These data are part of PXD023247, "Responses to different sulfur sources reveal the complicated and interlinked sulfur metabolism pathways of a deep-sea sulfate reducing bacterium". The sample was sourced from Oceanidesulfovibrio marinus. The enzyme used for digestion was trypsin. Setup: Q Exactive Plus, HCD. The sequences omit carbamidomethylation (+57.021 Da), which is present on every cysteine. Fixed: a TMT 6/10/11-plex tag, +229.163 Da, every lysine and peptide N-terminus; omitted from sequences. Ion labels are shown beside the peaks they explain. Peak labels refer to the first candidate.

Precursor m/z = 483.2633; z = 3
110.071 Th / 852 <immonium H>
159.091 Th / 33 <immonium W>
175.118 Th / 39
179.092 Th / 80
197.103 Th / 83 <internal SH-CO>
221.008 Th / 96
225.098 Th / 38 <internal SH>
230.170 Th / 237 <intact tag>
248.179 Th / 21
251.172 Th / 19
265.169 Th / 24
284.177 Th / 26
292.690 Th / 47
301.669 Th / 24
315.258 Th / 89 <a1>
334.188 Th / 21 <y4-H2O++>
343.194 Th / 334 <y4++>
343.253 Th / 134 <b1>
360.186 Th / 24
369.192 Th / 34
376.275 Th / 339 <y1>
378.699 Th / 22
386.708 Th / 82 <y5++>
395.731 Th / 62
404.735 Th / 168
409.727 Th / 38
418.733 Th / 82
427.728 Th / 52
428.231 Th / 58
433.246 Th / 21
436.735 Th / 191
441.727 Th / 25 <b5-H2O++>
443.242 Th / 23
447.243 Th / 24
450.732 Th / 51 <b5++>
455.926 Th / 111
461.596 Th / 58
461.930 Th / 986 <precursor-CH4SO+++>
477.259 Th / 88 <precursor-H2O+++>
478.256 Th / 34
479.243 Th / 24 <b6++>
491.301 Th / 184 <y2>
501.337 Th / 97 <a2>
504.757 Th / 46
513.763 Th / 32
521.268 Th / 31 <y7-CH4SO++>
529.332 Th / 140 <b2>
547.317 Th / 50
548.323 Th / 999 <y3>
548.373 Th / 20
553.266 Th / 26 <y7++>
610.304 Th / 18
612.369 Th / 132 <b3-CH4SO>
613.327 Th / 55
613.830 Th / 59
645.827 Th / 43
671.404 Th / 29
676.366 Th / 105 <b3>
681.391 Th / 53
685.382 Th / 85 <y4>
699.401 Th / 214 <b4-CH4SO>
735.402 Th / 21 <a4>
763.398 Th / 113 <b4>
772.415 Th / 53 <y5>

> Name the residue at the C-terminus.
Lysine, written K.

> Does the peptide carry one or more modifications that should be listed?
Yes; oxidation on M3.

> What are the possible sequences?
IWM(+15.99)SHGDK, confident, 99%

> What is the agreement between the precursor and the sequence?
Theoretical m/z 483.2638; mass error -1.0 ppm.

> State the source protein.
GMP synthase [glutamine-hydrolyzing] (guaA, A0A6M4X9F0), residues 130 to 137.

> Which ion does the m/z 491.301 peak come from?
mz=491.301; ion=y2; description=the last 2 residues (DK), charge 1+

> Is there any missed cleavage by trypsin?
Count: 0.